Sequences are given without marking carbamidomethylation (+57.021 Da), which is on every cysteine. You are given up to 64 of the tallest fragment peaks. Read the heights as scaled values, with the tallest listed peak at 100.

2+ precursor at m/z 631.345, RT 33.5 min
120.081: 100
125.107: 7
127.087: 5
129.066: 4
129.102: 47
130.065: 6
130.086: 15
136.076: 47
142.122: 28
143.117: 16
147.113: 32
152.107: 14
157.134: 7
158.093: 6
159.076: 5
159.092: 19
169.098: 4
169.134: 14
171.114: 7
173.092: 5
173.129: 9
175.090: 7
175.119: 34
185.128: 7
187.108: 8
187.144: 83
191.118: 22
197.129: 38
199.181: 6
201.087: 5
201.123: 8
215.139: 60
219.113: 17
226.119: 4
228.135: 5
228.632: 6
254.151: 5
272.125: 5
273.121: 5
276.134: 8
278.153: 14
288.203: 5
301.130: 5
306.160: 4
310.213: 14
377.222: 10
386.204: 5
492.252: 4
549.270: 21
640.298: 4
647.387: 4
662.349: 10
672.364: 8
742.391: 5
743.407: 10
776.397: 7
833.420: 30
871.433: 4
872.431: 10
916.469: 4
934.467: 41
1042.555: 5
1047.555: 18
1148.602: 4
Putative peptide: LTLTGNLGDVMK
Match probability: 0.99
Other candidates: none
Modifications: none
Calculated mass: 1260.6748 Da
Bond coverage: 11 of 11
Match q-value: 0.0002
Assignments: y1-18 (129.102) | y1-17 (130.086) | int. LG-28 (143.117) | y1 (147.113) | int. TG (159.076) | int. LG (171.114) | a2 (187.144) | b2-18 (197.129) | b2 (215.139) | int. NL (228.135) | int. GDV (272.125) | int. TGN (273.121) | y2 (278.153) | b3-18 (310.213) | y3 (377.222) | int. LTGN (386.204) | y4 (492.252) | y5 (549.270) | y6 (662.349) | y7 (776.397) | y8 (833.420) | y9 (934.467) | y10 (1047.555) | y11 (1148.602)

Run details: Peptides were generated by digestion with trypsin. The instrument was Q Exactive HF, and the fragmentation method was HCD.